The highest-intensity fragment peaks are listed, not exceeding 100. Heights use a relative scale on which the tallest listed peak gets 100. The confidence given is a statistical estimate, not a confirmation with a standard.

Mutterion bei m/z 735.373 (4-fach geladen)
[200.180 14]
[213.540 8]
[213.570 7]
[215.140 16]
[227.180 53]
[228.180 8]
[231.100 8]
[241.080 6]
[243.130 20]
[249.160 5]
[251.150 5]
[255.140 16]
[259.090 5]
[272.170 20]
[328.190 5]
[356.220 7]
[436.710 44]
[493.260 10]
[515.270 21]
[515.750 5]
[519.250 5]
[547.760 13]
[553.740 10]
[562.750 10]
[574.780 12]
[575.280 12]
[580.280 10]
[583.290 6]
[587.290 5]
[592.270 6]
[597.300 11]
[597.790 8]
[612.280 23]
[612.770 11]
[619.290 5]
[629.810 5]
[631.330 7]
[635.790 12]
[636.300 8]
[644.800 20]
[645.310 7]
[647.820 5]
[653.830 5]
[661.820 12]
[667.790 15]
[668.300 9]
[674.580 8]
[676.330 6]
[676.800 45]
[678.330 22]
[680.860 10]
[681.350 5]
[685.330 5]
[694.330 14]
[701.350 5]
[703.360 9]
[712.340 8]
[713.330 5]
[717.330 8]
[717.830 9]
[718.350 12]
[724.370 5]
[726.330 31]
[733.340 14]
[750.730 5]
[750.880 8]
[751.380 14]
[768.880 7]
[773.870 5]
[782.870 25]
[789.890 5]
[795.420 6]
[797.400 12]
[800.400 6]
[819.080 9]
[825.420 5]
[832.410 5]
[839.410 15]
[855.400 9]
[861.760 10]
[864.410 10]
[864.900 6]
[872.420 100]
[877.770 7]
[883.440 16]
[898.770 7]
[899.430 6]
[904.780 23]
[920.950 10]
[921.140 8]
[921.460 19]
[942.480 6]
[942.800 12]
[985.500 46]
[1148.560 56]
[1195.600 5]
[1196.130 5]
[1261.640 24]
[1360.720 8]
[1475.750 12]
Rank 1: ILEEGM[Oxidation]AARPEHIDVIYLHGYGWPR
Assignment confidence: 0.99
Mods: oxidation on M6
Theoretical neutral mass: 2937.4596 Da
Share of listed intensity explained: 40%
Source protein: Peroxisomal bifunctional enzyme (Ehhadh, P07896)
Protein positions: 633-657
Species: Rattus norvegicus
Interpreted peaks: 272.170 = y_2 +PR | 515.270 = y_4 +GW | 678.330 = y_5 +Y | 872.420 = y_7 +HG | 436.710 = y_7²⁺ | 985.500 = y_8 +L | 493.260 = y_8²⁺ | 1148.560 = y_9 +Y | 574.780 = y_9²⁺ | 1261.640 = y_10 +I | 631.330 = y_10²⁺ | 1360.720 = y_11 +V | 680.860 = y_11²⁺ | 1475.750 = y_12 +D | 703.360 = y_17³⁺ | 750.730 = y_19³⁺ +AA | 861.760 = y_22³⁺ +EGM[Oxidation] | 904.780 = y_23³⁺ +E | 942.480 = y_24³⁺ +L | 356.220 = b_3 +ILE | 789.890 = b_14²⁺ | 839.410 = b_15²⁺ +V | 855.400 = y_7-NH3 | 1195.600 = b_11-H2O | 328.190 = IDV internal | 592.270 = PEHID internal | 575.280 = y_9²⁺+i

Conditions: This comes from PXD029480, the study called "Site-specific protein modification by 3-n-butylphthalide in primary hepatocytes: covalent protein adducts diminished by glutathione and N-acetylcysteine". Sample: Rattus norvegicus. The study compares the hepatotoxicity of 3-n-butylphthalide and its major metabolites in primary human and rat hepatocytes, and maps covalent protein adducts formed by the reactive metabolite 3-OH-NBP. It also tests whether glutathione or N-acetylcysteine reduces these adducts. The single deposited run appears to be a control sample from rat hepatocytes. The protease used was trypsin. Spectra were acquired on Q Exactive HF-X.